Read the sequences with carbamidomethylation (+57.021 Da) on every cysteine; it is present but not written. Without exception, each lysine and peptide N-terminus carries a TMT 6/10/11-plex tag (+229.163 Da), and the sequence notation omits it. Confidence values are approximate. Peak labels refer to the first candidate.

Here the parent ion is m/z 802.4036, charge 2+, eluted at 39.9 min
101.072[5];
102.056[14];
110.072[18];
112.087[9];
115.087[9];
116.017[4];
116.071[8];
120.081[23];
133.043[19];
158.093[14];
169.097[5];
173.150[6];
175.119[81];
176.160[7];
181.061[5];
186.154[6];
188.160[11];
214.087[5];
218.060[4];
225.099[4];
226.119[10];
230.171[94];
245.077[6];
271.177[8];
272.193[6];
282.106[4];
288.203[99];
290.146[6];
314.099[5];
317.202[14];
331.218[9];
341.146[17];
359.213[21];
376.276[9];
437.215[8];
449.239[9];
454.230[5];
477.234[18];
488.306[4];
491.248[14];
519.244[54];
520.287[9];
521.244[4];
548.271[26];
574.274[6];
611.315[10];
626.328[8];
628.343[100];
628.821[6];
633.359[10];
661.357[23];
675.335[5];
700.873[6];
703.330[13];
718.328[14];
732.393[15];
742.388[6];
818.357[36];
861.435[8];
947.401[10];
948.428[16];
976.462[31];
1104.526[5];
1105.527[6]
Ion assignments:
175.119,y1
288.203,y2
628.343,y5
317.202,b1
477.234,b2
548.271,b3
661.357,b4
732.393,b5
861.435,b6
976.462,b7
158.093,y1-NH3
271.177,y2-NH3
611.315,y5-NH3
449.239,a2
633.359,a4
226.119,PQ internal
245.077,ED internal
341.146,DPQ internal
454.230,PQDL internal
101.072,imm Q
102.056,imm E
112.087,imm R-NH3
133.043,imm C(cam)
230.171,intact tag
Assignment: SCALAEDPQDLR
Probability: 99%
Molecular formula: C63[13C]4H111N18[15N]O24S; Precursor error: +3.2 ppm; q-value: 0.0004; Protein match: Cell division cycle and apoptosis regulator protein 1 (Ccar1, Q8CH18); Position in protein: 461-472

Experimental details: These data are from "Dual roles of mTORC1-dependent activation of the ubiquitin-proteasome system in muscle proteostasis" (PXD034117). In terms of species, the sample is from Mus musculus. Sample details: material: skeletal muscle. The digesting enzyme was trypsin. The experiment used Q Exactive HF as its mass spectrometer.